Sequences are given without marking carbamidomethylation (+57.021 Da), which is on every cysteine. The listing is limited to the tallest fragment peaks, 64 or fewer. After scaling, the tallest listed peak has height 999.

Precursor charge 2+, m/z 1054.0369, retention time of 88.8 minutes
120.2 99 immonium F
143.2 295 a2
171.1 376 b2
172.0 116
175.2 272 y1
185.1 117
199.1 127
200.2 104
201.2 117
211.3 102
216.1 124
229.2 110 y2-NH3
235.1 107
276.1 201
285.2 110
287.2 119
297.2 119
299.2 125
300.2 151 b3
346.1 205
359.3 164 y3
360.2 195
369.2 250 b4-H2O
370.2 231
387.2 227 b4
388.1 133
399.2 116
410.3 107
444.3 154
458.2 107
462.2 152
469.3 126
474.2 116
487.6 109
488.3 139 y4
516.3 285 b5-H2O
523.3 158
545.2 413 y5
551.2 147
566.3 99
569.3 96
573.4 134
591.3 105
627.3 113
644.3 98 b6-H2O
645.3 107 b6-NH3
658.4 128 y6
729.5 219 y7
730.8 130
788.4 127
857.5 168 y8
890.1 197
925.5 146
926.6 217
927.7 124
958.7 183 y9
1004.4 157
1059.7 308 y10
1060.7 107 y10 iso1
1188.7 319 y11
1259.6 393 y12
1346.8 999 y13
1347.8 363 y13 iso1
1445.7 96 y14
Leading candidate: AVESFQVSAETTQALGELAR
Certainty: very strong
Intensity explained: 54%
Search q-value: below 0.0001
Order taken from the database: A1-V2, F5-Q6, L18-A19

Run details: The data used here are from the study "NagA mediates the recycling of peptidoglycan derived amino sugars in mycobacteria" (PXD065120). The material is from Mycolicibacterium smegmatis. The sample: material: whole cells; medium: Middlebrook 7H9; time: mid-exponential phase (OD600 0.8); genotype: wild type. The peptides result from digestion with trypsin. Instrument of acquisition: Orbitrap Fusion. MS2 resolution: low (0.5 m/z tolerance).